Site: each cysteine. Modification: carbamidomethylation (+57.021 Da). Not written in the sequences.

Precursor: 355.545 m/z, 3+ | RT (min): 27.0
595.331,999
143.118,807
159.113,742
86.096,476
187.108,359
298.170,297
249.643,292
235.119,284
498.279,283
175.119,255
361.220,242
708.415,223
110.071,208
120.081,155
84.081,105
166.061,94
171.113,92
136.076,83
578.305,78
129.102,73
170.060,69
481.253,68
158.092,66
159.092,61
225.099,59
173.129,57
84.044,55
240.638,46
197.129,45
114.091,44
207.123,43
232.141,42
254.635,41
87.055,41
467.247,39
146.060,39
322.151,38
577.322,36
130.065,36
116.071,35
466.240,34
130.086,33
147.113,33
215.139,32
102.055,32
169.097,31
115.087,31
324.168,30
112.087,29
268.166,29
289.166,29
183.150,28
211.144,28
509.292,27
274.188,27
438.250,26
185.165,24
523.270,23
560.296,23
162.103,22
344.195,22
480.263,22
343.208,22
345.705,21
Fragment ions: 86.096 [L/I immonium] | 110.071 [H immonium] | 112.087 [R-NH3 immonium] | 143.118 [a2] | 158.092 [y1-NH3] | 159.113 [int VS-CO] | 169.097 [int VS-H2O] | 171.113 [b2] | 175.119 [y1] | 183.150 [int LP-CO] | 187.108 [int VS] | 207.123 [int PH-CO] | 211.144 [int LP] | 225.099 [int HS] | 235.119 [int PH] | 240.638 [y4-H2O 2+] | 249.643 [y4 2+] | 274.188 [y2] | 289.166 [y5-H2O 2+] | 298.170 [y5 2+] | 322.151 [int PHS] | 324.168 [int HSV] | 343.208 [y3-H2O] | 344.195 [y3-NH3] | 345.705 [y6-H2O 2+] | 361.220 [y3] | 480.263 [y4-H2O] | 481.253 [y4-NH3] | 498.279 [y4] | 577.322 [y5-H2O] | 578.305 [y5-NH3] | 595.331 [y5] | 708.415 [y6]
Proposed peptide: AVSVLPHSVR
Reliability: confident, 99%
Mods: none | Molecular formula: C47H81N15O13 | Intensity explained: 81% | Bond coverage: 7 of 9 | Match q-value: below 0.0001 | Protein: U5 snRNP-associated subunit, putative (TGME49_205220, S8F2L2) | Order not shown by the fragments: A1-V2, S3-V4

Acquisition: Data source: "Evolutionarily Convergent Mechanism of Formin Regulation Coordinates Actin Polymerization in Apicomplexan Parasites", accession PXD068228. The sample derives from Toxoplasma gondii ME49. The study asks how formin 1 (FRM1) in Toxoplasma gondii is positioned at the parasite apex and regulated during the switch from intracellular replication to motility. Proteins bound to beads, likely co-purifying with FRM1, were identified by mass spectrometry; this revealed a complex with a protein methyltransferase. For digestion, trypsin was used. Run on Orbitrap Eclipse.